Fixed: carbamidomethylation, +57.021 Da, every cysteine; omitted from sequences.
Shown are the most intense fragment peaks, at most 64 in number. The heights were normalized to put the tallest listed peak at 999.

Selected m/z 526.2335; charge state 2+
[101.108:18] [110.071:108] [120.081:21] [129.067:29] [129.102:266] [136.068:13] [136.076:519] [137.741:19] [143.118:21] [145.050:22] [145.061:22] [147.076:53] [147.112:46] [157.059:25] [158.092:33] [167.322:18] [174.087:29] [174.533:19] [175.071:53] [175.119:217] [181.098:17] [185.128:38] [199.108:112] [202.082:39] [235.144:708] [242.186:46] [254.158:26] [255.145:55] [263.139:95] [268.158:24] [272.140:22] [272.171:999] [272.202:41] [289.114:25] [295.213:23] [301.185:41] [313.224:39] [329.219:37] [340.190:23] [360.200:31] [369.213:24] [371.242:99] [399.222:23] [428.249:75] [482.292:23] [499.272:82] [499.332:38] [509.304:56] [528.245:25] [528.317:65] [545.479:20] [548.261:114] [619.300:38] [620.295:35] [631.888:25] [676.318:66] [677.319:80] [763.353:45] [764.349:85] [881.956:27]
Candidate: SSNSGAGMANR (highly likely)
Modifications: none
Formula: C38H66N16O17S
Calculated mass: 1050.4513 Da
Precursor error: +1.1 ppm
Protein match: Uncharacterized protein (CHLRE_12g497000v5, A0A2K3D3I5)
Location: 744-754
Residues whose order the peaks leave open: G7-M8, A9-N10
Peak labels: 147.08 a2, 157.06 b2-H2O, 158.09 y1-NH3, 175.07 b2, 175.12 y1, 289.11 b3, 360.20 y3, 548.26 y5, 619.30 y6, 676.32 y7, 763.35 y8

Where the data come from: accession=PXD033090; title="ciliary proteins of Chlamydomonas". The sample material stems from Chlamydomonas reinhardtii. Recorded for this sample: strain: 21gr (CC-1690, mt+); genotype: wild type; material: cilia. The digest was prepared with trypsin. The instrument was Q Exactive HF, and the fragmentation method was HCD.